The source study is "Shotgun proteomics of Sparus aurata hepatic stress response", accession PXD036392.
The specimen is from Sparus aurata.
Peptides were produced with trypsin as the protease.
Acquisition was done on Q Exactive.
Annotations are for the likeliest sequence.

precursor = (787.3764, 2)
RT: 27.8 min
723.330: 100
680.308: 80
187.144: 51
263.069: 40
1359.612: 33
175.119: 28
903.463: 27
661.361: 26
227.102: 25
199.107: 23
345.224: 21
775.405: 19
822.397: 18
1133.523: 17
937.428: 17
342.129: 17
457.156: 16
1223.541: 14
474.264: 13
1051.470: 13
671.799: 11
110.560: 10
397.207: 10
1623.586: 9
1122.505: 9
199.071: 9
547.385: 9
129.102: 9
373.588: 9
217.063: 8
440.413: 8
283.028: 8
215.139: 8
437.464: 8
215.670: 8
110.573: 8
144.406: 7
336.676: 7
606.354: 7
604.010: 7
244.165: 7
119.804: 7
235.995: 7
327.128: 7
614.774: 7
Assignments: y1 = 175.119, y6 = 661.361, y7 = 775.405, y8 = 903.463, y10 = 1133.523, y12 = 1359.612, y12++ = 680.308, b2 = 215.139, y12-NH3++ = 671.799, a2 = 187.144, int(PED) = 342.129, int(PEDD) = 457.156
Ranking:
* TLPEDDQNGTQTVR (90%)
Formula: C63H104N20O27; Cleavages seen: 6 of 13; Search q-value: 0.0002; Protein's organism: Sparus aurata; Order not fixed by the main ion series: T1-L2, P3-E4, G9-V13